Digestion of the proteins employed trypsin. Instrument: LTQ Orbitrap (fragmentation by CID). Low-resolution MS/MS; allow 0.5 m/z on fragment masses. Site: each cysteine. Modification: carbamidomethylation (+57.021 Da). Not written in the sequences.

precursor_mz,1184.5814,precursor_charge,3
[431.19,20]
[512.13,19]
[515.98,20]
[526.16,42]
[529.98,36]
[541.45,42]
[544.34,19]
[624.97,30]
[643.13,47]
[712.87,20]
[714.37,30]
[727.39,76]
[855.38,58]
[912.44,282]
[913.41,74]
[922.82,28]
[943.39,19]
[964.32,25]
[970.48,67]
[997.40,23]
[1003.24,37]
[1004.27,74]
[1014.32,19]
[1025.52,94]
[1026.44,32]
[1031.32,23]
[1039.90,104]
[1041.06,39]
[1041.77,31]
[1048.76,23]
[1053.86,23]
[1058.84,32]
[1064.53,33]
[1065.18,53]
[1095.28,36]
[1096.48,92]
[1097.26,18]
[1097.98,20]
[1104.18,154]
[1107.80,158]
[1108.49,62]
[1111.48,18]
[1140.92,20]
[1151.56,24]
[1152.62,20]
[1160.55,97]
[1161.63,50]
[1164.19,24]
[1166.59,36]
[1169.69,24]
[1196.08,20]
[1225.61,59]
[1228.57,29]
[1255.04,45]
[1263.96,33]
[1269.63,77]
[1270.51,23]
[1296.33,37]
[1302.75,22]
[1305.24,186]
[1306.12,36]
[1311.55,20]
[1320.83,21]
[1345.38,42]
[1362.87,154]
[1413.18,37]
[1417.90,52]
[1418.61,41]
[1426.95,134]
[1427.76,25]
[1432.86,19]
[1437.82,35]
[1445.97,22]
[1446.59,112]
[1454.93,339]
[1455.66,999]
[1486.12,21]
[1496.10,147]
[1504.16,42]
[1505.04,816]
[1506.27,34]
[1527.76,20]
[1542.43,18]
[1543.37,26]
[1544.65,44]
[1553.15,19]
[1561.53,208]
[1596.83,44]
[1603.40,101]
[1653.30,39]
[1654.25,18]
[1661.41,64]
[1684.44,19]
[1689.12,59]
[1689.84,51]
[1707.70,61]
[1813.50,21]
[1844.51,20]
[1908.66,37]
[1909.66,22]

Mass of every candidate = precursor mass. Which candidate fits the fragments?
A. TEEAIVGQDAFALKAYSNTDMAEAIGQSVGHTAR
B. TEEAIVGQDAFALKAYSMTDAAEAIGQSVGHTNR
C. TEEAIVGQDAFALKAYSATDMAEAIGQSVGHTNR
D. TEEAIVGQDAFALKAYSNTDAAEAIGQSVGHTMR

Pick A, TEEAIVGQDAFALKAYSNTDMAEAIGQSVGHTAR. Per candidate, the matched b and y ions number 46 for A, 26 for B, 27 for C and 30 for D.

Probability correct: 99%
Labelled peaks: b4 at 431.19, b5 at 544.34, y14^2 at 714.37, y7 at 727.39, y8 at 855.38, y9 at 912.44, y9+i at 913.41, y18^2 at 922.82, b9 at 943.39, b10-NH3 at 997.40, y10 at 1025.52, y10+i at 1026.44, y20^2 at 1039.90, y11 at 1096.48, y21^2 at 1104.18, y32^3 at 1107.80, y22^2 at 1160.55, b22^2 at 1164.19, y12 at 1225.61, b23^2 at 1228.57, y24^2 at 1269.63, y25^2 at 1305.24, b25^2 at 1320.83, y26^2 at 1362.87, b27^2 at 1413.18, y27^2 at 1426.95, y28-NH3^2 or y28-H2O^2 at 1446.59, y28^2 at 1455.66, y29-NH3^2 or y29-H2O^2 at 1496.10, y29^2 at 1505.04, b15-NH3 at 1527.76, y30^2 at 1561.53, y31^2 at 1596.83, b31^2 at 1603.40, y32^2 at 1661.41